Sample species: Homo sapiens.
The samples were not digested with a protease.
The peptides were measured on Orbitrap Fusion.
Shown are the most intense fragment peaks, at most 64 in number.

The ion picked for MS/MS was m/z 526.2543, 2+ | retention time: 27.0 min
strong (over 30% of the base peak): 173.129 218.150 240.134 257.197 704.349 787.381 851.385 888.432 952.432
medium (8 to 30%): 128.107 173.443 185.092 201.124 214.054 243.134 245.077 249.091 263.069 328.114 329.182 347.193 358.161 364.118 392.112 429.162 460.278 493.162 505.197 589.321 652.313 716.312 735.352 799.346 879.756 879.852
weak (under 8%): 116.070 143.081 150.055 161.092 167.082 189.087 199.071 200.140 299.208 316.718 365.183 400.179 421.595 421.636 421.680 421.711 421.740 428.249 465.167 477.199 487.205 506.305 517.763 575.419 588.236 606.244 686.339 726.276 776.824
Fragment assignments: y2 +KA 218.15, y3 +E 347.19, y4 +I 460.28, y5 +E 589.32, y6 +D 704.35, y7 +M(ox) 851.39, y8 +T 952.43, b2 +VT 201.12, y2-H2O 200.14, y3-H2O 329.18, y6-H2O 686.34, y7-CH4SO 787.38, y8-CH4SO 888.43, a2 173.13, int DEI 358.16, int TM(ox)D 364.12, int M(ox)DE 392.11, int DEIE 487.21, int TM(ox)DE 493.16, int M(ox)DEI 505.20
Top hit: VTM(ox)DEIEKA
Assignment confidence: 99%
Modified residues: oxidation on M3; Formula: C43H74N10O18S; Mass error: +3.5 ppm; Share of listed intensity explained: 47%; Bonds covered: 7 of 8; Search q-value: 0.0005; Source protein: ATP-dependent translocase ABCB1 (ABCB1, P08183); Position in protein: 495-503; Species: Homo sapiens; Order not fixed by the main ion series: K8-A9